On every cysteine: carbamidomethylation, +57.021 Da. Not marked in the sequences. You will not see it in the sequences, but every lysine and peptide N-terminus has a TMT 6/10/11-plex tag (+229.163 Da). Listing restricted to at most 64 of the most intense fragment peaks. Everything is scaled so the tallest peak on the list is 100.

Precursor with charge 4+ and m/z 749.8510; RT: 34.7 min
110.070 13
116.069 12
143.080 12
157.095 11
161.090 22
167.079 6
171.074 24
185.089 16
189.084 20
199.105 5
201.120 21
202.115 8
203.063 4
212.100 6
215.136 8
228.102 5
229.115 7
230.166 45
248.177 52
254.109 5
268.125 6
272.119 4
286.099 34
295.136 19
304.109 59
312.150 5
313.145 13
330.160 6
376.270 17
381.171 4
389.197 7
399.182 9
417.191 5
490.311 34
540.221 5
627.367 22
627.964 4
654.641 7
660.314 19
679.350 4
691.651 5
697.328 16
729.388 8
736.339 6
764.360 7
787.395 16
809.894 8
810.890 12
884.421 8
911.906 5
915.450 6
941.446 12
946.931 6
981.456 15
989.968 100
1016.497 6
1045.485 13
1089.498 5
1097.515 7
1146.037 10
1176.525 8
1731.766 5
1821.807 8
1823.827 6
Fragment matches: 376.270: y1, 490.311: y2, 627.367: y3, 787.395: y4, 915.450: y5, 1016.497: y6, 1176.525: y7, 1731.766: y12-H2O, 729.388: b5-H2O, 110.070: immonium H, 230.166: tag ion
Putative IDs:
- TSDLTSTPSQPNFNTCTQCHNK [0.90]
Modified residues: only the fixed ones | Formula: C118[13C]8H200N34[15N]2O44S2 | Calculated mass: 2995.4170 Da | Precursor error: -14.0 ppm | Matched intensity: 20% | Bonds covered: 7 of 21 | Observed mass: 2995.375 Da | Residues whose order the peaks leave open: T1-T15

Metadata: Material from Mus musculus was analysed. Sample conditions: run type: fraction series; material: striatum; mixed conditions: vehicle + L-dopa and sitagliptin + L-dopa; fraction: fraction 01. Peptides were produced with trypsin as the protease. The fragmentation method was HCD, and the measurements were made on Orbitrap Exploris 240.